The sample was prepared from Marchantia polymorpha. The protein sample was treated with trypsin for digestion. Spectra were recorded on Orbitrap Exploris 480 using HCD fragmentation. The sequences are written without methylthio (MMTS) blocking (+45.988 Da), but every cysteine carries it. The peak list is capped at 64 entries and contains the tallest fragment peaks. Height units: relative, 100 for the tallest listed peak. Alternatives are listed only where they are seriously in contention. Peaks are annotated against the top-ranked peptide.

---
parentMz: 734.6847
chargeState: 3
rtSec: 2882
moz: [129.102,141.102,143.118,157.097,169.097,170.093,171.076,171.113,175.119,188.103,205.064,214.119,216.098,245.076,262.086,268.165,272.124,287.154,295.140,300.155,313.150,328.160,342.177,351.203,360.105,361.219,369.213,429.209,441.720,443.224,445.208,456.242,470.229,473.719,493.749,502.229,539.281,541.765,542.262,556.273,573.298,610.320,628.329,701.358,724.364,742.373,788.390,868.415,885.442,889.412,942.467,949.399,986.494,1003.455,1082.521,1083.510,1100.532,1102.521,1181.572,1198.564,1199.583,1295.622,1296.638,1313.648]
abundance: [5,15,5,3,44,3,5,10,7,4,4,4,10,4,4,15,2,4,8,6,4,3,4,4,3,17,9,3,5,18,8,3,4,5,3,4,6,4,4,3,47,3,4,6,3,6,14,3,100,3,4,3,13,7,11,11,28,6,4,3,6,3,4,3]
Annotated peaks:
- 175.119: y1 +R
- 361.219: y3 +SV
- 573.298: y5 +PD
- 287.154: y5(2+)
- 701.358: y6 +Q
- 788.390: y7 +S
- 885.442: y8 +P
- 443.224: y8(2+)
- 986.494: y9 +T
- 493.749: y9(2+)
- 1100.532: y10 +N
- 1313.648: y13 +GGV
- 169.097: b2 +PA
- 268.165: b3 +V
- 369.213: b4 +T
- 456.242: b5 +S
- 628.329: b7 +TA
- 742.373: b8 +N
- 889.412: b9 +M[Oxidation]
- 1003.455: b11 +GG
- 1102.521: b12 +V
- 556.273: y5-NH3
- 342.177: y6-H2O(2+)
- 868.415: y8-NH3
- 1082.521: y10-H2O
- 1083.510: y10-NH3
- 541.765: y10-H2O(2+)
- 542.262: y10-NH3(2+)
- 1295.622: y13-H2O
- 351.203: b4-H2O
- 539.281: b6-H2O
- 610.320: b7-H2O
- 724.364: b8-H2O
- 141.102: a2
- 129.102: int. GV-CO
- 143.118: int. AV-CO
- 157.097: int. GV
- 171.113: int. AV
- 188.103: int. NT-CO
- 205.064: int. M[Oxidation]G
- 214.119: int. VN
- 216.098: int. NT
- 262.086: int. NM[Oxidation]
- 295.140: int. NTP-H2O
- 313.150: int. NTP
- 328.160: int. GGVN
What it could be:
  PAVTSTANM[Oxidation]GGVNTPSQPDSVR (secure)
Modifications: oxidation on M9 | Molecular formula: C89H148N28O35S | Error: -2.7 ppm | Intensity explained: 87% | Cleavages seen: 16 of 21 | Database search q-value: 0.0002 | Protein match: GBF-interacting protein 1 N-terminal domain-containing protein (AXG93_3415s1270, A0A176WEL4) | Residues: 431-452 | Observed mass: 2201.032 Da | Stretches of unproven order: P1-A2, T6-A7, P18-D19, S20-V21